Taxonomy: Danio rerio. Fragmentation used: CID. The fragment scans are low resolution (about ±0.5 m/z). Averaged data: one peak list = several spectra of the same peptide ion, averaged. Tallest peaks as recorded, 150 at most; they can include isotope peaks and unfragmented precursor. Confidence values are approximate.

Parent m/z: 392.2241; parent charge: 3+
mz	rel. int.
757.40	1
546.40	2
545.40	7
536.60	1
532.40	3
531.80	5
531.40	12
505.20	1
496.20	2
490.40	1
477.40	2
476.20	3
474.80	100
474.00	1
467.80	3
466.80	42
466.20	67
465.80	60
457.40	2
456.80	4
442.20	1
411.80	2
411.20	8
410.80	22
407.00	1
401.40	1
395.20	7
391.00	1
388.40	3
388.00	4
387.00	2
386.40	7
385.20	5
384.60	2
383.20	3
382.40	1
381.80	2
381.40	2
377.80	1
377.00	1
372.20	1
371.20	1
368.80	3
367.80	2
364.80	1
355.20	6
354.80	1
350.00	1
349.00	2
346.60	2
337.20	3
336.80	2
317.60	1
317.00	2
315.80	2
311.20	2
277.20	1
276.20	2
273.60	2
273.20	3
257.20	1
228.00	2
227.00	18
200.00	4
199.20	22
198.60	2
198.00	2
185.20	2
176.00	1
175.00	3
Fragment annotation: 175.00 y1 | 545.40 y5 | 410.80 y7^2 | 474.80 y8^2 | 531.40 y9^2 | 227.00 b2 | 355.20 b3 | 315.80 b5^2 | 465.80 y8-18^2 | 199.20 a2 | 546.40 y5+i
Match: IIQFKPSADR
Confidence in the match: confident
Modifications: none
Molecular formula: C53H87N15O15
Theoretical neutral mass: 1173.6506 Da
Intensity explained: 51%
Order taken from the database: F4-K5, P6-D9